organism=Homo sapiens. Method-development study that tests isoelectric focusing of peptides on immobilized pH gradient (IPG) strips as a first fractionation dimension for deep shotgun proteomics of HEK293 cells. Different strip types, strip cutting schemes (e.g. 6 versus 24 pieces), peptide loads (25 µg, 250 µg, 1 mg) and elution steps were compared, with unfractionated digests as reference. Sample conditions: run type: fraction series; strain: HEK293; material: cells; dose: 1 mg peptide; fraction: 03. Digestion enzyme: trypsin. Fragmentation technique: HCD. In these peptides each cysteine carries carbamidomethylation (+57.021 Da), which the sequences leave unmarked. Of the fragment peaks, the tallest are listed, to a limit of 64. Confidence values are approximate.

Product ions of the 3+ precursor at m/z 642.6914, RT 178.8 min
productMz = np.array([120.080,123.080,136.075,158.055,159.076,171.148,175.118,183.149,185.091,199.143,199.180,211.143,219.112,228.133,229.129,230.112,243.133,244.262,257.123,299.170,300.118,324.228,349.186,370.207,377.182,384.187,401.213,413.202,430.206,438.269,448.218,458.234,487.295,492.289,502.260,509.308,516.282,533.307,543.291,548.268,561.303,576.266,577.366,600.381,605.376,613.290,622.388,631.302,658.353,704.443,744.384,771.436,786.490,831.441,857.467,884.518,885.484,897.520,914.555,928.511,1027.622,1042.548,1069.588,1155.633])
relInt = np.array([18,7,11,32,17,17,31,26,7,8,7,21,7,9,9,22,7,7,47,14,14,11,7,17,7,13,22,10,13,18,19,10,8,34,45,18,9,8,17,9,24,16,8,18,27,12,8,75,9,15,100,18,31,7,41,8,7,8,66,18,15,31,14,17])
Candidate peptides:
  TGAFALPILNALLETPQ[+0.9840]R, 0.99
Formula: C88H144N22O26
Theoretical neutral mass: 1925.0622 Da
Precursor error: -5.1 ppm
Backbone bonds with an ion: 15 of 17
Source protein: Probable ATP-dependent RNA helicase DDX47 (DDX47, Q9H0S4)
Taxon: Homo sapiens
Residues whose order the peaks leave open: T1-G2, P16-Q17
Annotated peaks: 120.080 = immonium F; 159.076 = b2+; 175.118 = y1+; 183.149 = internal LP-CO; 211.143 = internal LP; 219.112 = internal AF; 228.133 = internal LN; 230.112 = b3+; 243.133 = internal LE; 299.170 = internal LNA; 324.228 = internal LPI; 349.186 = a4+; 377.182 = b4+; 384.187 = y3-NH3+; 401.213 = y3+; 430.206 = b5-H2O+; 438.269 = internal PILN; 448.218 = b5+; 502.260 = y4+; 509.308 = internal PILNA; 533.307 = a6+; 543.291 = b6-H2O+; 561.303 = b6+; 613.290 = y5-H2O+; 622.388 = internal PILNAL; 631.302 = y5+; 658.353 = b7+; 744.384 = y6+; 771.436 = b8+; 857.467 = y7+; 884.518 = b9+; 928.511 = y8+; 1042.548 = y9+; 1155.633 = y10+